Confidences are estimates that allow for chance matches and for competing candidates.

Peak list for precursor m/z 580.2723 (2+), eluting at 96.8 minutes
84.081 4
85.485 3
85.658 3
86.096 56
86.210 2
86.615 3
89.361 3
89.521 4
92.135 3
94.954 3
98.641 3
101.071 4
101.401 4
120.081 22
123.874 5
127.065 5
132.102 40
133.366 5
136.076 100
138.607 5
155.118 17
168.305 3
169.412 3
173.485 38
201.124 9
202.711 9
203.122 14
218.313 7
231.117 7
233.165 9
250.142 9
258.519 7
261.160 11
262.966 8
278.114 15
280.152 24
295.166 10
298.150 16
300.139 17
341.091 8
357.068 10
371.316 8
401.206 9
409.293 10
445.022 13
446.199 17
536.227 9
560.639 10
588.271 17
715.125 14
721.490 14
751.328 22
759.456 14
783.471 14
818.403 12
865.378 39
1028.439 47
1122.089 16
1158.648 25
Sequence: VMEDLYNYI (0.98)
From protein: Ribonucleoside-diphosphate reductase large subunit (RRM1, P23921)
Protein positions: 97-105
Taxon: Homo sapiens
Precursor neutral mass: 1158.530 Da
Stretches of unproven order: V1-M2, E3-L5
Peak identities:
86.096 → immonium L/I
132.102 → y1
136.076 → immonium Y
203.122 → a2
231.117 → b2
278.114 → YN internal
295.166 → y2
588.271 → b5
751.328 → b6
865.378 → b7
1028.439 → b8

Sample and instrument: The sample derives from Homo sapiens. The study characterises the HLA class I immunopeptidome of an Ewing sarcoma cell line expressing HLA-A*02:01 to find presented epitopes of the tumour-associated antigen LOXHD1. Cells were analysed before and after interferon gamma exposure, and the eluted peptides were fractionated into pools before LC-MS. The sample: run type: fraction series; strain: SK-N-MC expressing HLA-A*02:01; material: cells; health: Ewing sarcoma; treatment: untreated; extract: HLA class I peptides (bb7.2 immunoprecipitation); fraction: 10. No enzymatic digestion preceded the measurement of these peptides. The mass spectrometer was Orbitrap Fusion.